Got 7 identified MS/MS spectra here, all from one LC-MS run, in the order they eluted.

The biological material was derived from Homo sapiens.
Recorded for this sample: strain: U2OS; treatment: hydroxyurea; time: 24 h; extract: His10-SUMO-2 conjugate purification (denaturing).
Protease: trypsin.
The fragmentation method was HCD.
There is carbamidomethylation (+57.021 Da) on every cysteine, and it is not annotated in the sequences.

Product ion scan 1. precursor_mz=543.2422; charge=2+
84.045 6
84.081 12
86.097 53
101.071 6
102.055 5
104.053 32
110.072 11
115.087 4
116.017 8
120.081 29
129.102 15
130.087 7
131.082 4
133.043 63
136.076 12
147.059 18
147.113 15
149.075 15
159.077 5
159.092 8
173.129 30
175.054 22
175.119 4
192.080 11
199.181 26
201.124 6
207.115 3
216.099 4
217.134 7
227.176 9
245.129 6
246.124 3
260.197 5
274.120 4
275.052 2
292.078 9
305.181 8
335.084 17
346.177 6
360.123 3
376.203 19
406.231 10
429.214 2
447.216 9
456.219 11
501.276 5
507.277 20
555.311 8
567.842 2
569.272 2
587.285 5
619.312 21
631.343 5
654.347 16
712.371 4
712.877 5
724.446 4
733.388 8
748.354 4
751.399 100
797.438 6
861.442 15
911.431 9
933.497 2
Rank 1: (+43.01)-MCPFTTSAK
Posterior probability: 99%
Peak labels:
84.045 6 n/a
84.081 12 immonium K-NH3
86.097 53 n/a
101.071 6 n/a
102.055 5 n/a
104.053 32 immonium M
110.072 11 n/a
115.087 4 n/a
116.017 8 n/a
120.081 29 immonium F
129.102 15 y1-H2O
130.087 7 y1-NH3
131.082 4 internal SA-CO
133.043 63 immonium C(cam)
136.076 12 n/a
147.059 18 a1
147.113 15 y1
149.075 15 n/a
159.077 5 internal SA
159.092 8 n/a
173.129 30 n/a
175.054 22 b1
175.119 4 n/a
192.080 11 n/a
199.181 26 n/a
201.124 6 y2-NH3
207.115 3 n/a
216.099 4 n/a
217.134 7 internal PF-CO
227.176 9 n/a
245.129 6 internal PF
246.124 3 n/a
260.197 5 n/a
274.120 4 n/a
275.052 2 n/a
292.078 9 n/a
305.181 8 y3
335.084 17 b2
346.177 6 internal PFT
360.123 3 n/a
376.203 19 y7²⁺
406.231 10 y4
429.214 2 n/a
447.216 9 y8-H2O²⁺
456.219 11 y8²⁺
501.276 5 n/a
507.277 20 y5
555.311 8 n/a
567.842 2 n/a
569.272 2 n/a
587.285 5 n/a
619.312 21 n/a
631.343 5 n/a
654.347 16 y6
712.371 4 n/a
712.877 5 n/a
724.446 4 n/a
733.388 8 y7-H2O
748.354 4 n/a
751.399 100 y7
797.438 6 n/a
861.442 15 n/a
911.431 9 y8
933.497 2 n/a

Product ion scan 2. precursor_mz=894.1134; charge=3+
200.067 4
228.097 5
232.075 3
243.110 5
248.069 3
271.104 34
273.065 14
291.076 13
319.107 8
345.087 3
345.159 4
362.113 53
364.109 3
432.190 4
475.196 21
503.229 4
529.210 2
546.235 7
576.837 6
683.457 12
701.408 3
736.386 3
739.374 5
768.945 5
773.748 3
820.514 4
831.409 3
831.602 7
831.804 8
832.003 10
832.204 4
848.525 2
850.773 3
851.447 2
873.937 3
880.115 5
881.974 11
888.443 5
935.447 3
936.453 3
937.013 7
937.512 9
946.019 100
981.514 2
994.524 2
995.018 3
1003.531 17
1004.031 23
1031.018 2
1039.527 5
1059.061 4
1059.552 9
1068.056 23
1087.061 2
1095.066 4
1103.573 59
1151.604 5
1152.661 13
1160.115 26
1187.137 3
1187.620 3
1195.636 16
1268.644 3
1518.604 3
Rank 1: (+43.01)-SCALAEDPQELRDGFQHPARLVK
Posterior probability: 90%
Peak labels:
200.067 4 n/a
228.097 5 n/a
232.075 3 internal CA
243.110 5 n/a
248.069 3 n/a
271.104 34 n/a
273.065 14 b2-H2O
291.076 13 b2
319.107 8 n/a
345.087 3 n/a
345.159 4 internal CAL
362.113 53 b3
364.109 3 n/a
432.190 4 n/a
475.196 21 b4
503.229 4 n/a
529.210 2 n/a
546.235 7 b5
576.837 6 y10²⁺
683.457 12 y6
701.408 3 n/a
736.386 3 n/a
739.374 5 internal PQELRD
768.945 5 y13²⁺
773.748 3 y20³⁺
820.514 4 y7
831.409 3 n/a
831.602 7 n/a
831.804 8 n/a
832.003 10 n/a
832.204 4 n/a
848.525 2 n/a
850.773 3 y22³⁺
851.447 2 n/a
873.937 3 n/a
880.115 5 n/a
881.974 11 n/a
888.443 5 parent-NH3³⁺
935.447 3 n/a
936.453 3 n/a
937.013 7 y16-H2O²⁺
937.512 9 y16-NH3²⁺
946.019 100 y16²⁺
981.514 2 n/a
994.524 2 y17-H2O²⁺
995.018 3 y17-NH3²⁺
1003.531 17 y17²⁺
1004.031 23 y17²⁺+i
1031.018 2 n/a
1039.527 5 n/a
1059.061 4 n/a
1059.552 9 n/a
1068.056 23 y18²⁺
1087.061 2 n/a
1095.066 4 y19-NH3²⁺
1103.573 59 y19²⁺
1151.604 5 y20-NH3²⁺
1152.661 13 y10
1160.115 26 y20²⁺
1187.137 3 n/a
1187.620 3 n/a
1195.636 16 y21²⁺
1268.644 3 n/a
1518.604 3 n/a

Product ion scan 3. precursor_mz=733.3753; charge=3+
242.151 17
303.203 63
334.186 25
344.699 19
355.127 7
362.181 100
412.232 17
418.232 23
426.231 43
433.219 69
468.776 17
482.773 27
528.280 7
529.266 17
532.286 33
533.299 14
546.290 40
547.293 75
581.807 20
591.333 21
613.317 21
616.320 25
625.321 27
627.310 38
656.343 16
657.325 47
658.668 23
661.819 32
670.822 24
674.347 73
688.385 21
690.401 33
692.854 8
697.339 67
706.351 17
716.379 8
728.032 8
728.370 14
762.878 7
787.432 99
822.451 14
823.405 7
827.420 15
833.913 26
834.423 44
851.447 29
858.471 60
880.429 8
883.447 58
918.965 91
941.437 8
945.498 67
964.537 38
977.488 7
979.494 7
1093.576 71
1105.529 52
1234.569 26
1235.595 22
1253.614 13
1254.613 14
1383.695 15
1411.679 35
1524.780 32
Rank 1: (-17.03)-QIHAVRYLECSALQQDGVK
Posterior probability: 99%
Peak labels:
242.151 17 internal LQ
303.203 63 y3
334.186 25 a3
344.699 19 b6²⁺
355.127 7 n/a
362.181 100 b3
412.232 17 n/a
418.232 23 y4
426.231 43 b7²⁺
433.219 69 b4
468.776 17 n/a
482.773 27 b8²⁺
528.280 7 y5-H2O
529.266 17 y5-NH3
532.286 33 b5
533.299 14 n/a
546.290 40 y5
547.293 75 b9²⁺
581.807 20 n/a
591.333 21 n/a
613.317 21 n/a
616.320 25 n/a
625.321 27 n/a
627.310 38 b10²⁺
656.343 16 y6-H2O
657.325 47 y6-NH3
658.668 23 y17³⁺
661.819 32 b11-H2O²⁺
670.822 24 b11²⁺
674.347 73 y6
688.385 21 b6
690.401 33 n/a
692.854 8 n/a
697.339 67 b12-H2O²⁺
706.351 17 b12²⁺
716.379 8 n/a
728.032 8 n/a
728.370 14 n/a
762.878 7 b13²⁺
787.432 99 y7
822.451 14 n/a
823.405 7 n/a
827.420 15 n/a
833.913 26 y14²⁺
834.423 44 b7-NH3
851.447 29 b7
858.471 60 y8
880.429 8 n/a
883.447 58 y15²⁺
918.965 91 y16²⁺
941.437 8 n/a
945.498 67 y9
964.537 38 b8
977.488 7 n/a
979.494 7 n/a
1093.576 71 b9
1105.529 52 y10
1234.569 26 y11
1235.595 22 b10-H2O
1253.614 13 b10
1254.613 14 b10+i
1383.695 15 n/a
1411.679 35 b12
1524.780 32 b13

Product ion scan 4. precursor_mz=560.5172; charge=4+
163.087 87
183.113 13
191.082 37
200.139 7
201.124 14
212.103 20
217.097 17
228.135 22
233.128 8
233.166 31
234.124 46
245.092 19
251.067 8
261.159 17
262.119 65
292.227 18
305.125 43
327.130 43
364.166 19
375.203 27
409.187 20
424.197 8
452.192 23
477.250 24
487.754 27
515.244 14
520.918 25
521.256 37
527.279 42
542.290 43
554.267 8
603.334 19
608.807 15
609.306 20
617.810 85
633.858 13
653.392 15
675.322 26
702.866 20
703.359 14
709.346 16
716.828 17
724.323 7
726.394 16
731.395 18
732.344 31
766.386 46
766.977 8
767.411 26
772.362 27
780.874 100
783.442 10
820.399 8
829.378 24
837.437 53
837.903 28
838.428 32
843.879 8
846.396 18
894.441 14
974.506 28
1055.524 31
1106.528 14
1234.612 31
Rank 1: (+43.01)-FNFLNPNDPYHAYYRHK
Posterior probability: 99%
Peak labels:
163.087 87 a1
183.113 13 n/a
191.082 37 b1
200.139 7 internal LN-CO
201.124 14 n/a
212.103 20 internal NP
217.097 17 n/a
228.135 22 internal LN
233.128 8 n/a
233.166 31 internal FL-CO
234.124 46 internal NF-CO
245.092 19 n/a
251.067 8 n/a
261.159 17 internal FL
262.119 65 internal NF
292.227 18 n/a
305.125 43 b2
327.130 43 internal PND
364.166 19 n/a
375.203 27 internal NFL
409.187 20 n/a
424.197 8 a3
452.192 23 b3
477.250 24 n/a
487.754 27 y7²⁺
515.244 14 n/a
520.918 25 y12³⁺
521.256 37 y12³⁺+i
527.279 42 n/a
542.290 43 n/a
554.267 8 n/a
603.334 19 y4
608.807 15 n/a
609.306 20 y9-NH3²⁺
617.810 85 y9²⁺
633.858 13 n/a
653.392 15 n/a
675.322 26 y10²⁺
702.866 20 n/a
703.359 14 n/a
709.346 16 n/a
716.828 17 n/a
724.323 7 n/a
726.394 16 n/a
731.395 18 n/a
732.344 31 y11²⁺
766.386 46 n/a
766.977 8 n/a
767.411 26 n/a
772.362 27 y12-NH3²⁺
780.874 100 y12²⁺
783.442 10 n/a
820.399 8 y6-NH3
829.378 24 y13-NH3²⁺
837.437 53 y6
837.903 28 y13²⁺
838.428 32 n/a
843.879 8 n/a
846.396 18 n/a
894.441 14 y14²⁺
974.506 28 y7
1055.524 31 n/a
1106.528 14 n/a
1234.612 31 y9

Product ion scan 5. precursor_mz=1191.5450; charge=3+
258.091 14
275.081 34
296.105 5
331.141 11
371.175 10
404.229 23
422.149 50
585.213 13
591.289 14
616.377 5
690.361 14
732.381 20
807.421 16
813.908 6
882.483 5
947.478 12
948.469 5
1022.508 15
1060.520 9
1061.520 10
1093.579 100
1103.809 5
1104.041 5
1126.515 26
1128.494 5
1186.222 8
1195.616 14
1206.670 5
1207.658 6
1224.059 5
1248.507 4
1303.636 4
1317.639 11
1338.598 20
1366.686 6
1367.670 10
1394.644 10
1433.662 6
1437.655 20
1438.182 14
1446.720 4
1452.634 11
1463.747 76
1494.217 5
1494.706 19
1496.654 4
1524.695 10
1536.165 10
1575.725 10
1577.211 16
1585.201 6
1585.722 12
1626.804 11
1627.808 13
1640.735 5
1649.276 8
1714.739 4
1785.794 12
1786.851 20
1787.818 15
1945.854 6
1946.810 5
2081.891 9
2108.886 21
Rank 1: NCFYLSNARPDNWFCYPCIPNHELVWAK with an M+1 precursor
Posterior probability: 90%
Peak labels:
258.091 14 internal PC
275.081 34 b2
296.105 5 n/a
331.141 11 n/a
371.175 10 internal PCI
404.229 23 y3
422.149 50 b3
585.213 13 b4
591.289 14 internal PNHEL
616.377 5 y5
690.361 14 internal PNHELV
732.381 20 y12²⁺
807.421 16 n/a
813.908 6 y13²⁺
882.483 5 y7
947.478 12 n/a
948.469 5 n/a
1022.508 15 n/a
1060.520 9 n/a
1061.520 10 n/a
1093.579 100 y9
1103.809 5 n/a
1104.041 5 n/a
1126.515 26 b9
1128.494 5 n/a
1186.222 8 n/a
1195.616 14 n/a
1206.670 5 y10
1207.658 6 n/a
1224.059 5 n/a
1248.507 4 n/a
1303.636 4 n/a
1317.639 11 n/a
1338.598 20 b11
1366.686 6 y11
1367.670 10 n/a
1394.644 10 n/a
1433.662 6 n/a
1437.655 20 y23²⁺
1438.182 14 n/a
1446.720 4 y12-NH3
1452.634 11 b12
1463.747 76 y12
1494.217 5 y24²⁺
1494.706 19 y24²⁺+i
1496.654 4 n/a
1524.695 10 n/a
1536.165 10 n/a
1575.725 10 y25²⁺
1577.211 16 n/a
1585.201 6 n/a
1585.722 12 n/a
1626.804 11 y13
1627.808 13 y13+i
1640.735 5 y26-NH3²⁺
1649.276 8 y26²⁺
1714.739 4 n/a
1785.794 12 b14
1786.851 20 y14
1787.818 15 n/a
1945.854 6 n/a
1946.810 5 n/a
2081.891 9 n/a
2108.886 21 b16

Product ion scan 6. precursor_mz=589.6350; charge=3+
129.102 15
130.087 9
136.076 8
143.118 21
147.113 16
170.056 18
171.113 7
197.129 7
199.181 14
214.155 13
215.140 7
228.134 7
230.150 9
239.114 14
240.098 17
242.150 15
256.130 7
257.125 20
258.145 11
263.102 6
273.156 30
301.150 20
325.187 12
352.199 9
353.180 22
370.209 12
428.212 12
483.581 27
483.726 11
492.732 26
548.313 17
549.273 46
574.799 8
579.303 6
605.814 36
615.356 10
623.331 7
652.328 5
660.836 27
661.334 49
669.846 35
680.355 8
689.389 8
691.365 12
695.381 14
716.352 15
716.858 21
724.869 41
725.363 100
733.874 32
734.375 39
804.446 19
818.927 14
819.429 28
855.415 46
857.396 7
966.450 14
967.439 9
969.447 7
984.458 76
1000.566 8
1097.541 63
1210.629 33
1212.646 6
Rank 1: (+43.01)-SGIQQIIECFRSGTK
Posterior probability: 99%
Peak labels:
129.102 15 y1-H2O
130.087 9 y1-NH3
136.076 8 n/a
143.118 21 internal GI-CO
147.113 16 y1
170.056 18 b2-H2O
171.113 7 internal GI
197.129 7 n/a
199.181 14 n/a
214.155 13 internal IQ-CO
215.140 7 n/a
228.134 7 n/a
230.150 9 y2-H2O
239.114 14 n/a
240.098 17 n/a
242.150 15 internal IQ
256.130 7 n/a
257.125 20 internal QQ
258.145 11 n/a
263.102 6 n/a
273.156 30 a3
301.150 20 b3
325.187 12 n/a
352.199 9 n/a
353.180 22 n/a
370.209 12 internal IQQ
428.212 12 y7²⁺
483.581 27 n/a
483.726 11 y8-H2O²⁺
492.732 26 y8²⁺
548.313 17 y5
549.273 46 y9²⁺
574.799 8 n/a
579.303 6 n/a
605.814 36 y10²⁺
615.356 10 n/a
623.331 7 n/a
652.328 5 n/a
660.836 27 y11-H2O²⁺
661.334 49 y11-NH3²⁺
669.846 35 y11²⁺
680.355 8 n/a
689.389 8 n/a
691.365 12 n/a
695.381 14 y6
716.352 15 n/a
716.858 21 n/a
724.869 41 y12-H2O²⁺
725.363 100 y12-NH3²⁺
733.874 32 y12²⁺
734.375 39 y12²⁺+i
804.446 19 n/a
818.927 14 y14²⁺
819.429 28 y14²⁺+i
855.415 46 y7
857.396 7 n/a
966.450 14 y8-H2O
967.439 9 y8-NH3
969.447 7 n/a
984.458 76 y8
1000.566 8 n/a
1097.541 63 y9
1210.629 33 y10
1212.646 6 n/a

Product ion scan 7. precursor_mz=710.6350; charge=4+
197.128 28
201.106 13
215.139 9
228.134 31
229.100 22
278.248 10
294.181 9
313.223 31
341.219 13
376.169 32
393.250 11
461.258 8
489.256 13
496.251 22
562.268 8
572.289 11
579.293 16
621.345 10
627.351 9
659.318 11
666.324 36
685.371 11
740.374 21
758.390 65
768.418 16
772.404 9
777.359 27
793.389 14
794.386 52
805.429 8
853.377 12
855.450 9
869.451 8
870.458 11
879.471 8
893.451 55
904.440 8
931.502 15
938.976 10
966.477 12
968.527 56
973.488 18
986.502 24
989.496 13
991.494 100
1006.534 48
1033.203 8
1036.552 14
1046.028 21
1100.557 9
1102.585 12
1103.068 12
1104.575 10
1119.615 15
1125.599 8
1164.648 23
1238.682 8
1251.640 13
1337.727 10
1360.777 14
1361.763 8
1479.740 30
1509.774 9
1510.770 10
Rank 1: VPVPFSMPIPVPVPMFLPTTLESTDK
Posterior probability: 90%
Peak labels:
197.128 28 b2
201.106 13 n/a
215.139 9 n/a
228.134 31 n/a
229.100 22 n/a
278.248 10 n/a
294.181 9 internal PVP
313.223 31 n/a
341.219 13 n/a
376.169 32 internal PMF
393.250 11 b4
461.258 8 n/a
489.256 13 internal PMFL
496.251 22 y9²⁺
562.268 8 n/a
572.289 11 internal PVPMF
579.293 16 n/a
621.345 10 internal PVPVPM
627.351 9 b6
659.318 11 internal PVPFSM
666.324 36 n/a
685.371 11 internal PVPMFL
740.374 21 y13²⁺
758.390 65 b7
768.418 16 n/a
772.404 9 n/a
777.359 27 n/a
793.389 14 y7
794.386 52 n/a
805.429 8 n/a
853.377 12 n/a
855.450 9 b8
869.451 8 n/a
870.458 11 n/a
879.471 8 n/a
893.451 55 n/a
904.440 8 n/a
931.502 15 n/a
938.976 10 n/a
966.477 12 n/a
968.527 56 b9
973.488 18 y9-H2O
986.502 24 n/a
989.496 13 n/a
991.494 100 y9
1006.534 48 n/a
1033.203 8 n/a
1036.552 14 n/a
1046.028 21 n/a
1100.557 9 n/a
1102.585 12 n/a
1103.068 12 n/a
1104.575 10 y10
1119.615 15 n/a
1125.599 8 n/a
1164.648 23 b11
1238.682 8 n/a
1251.640 13 y11
1337.727 10 n/a
1360.777 14 b13
1361.763 8 n/a
1479.740 30 y13
1509.774 9 n/a
1510.770 10 n/a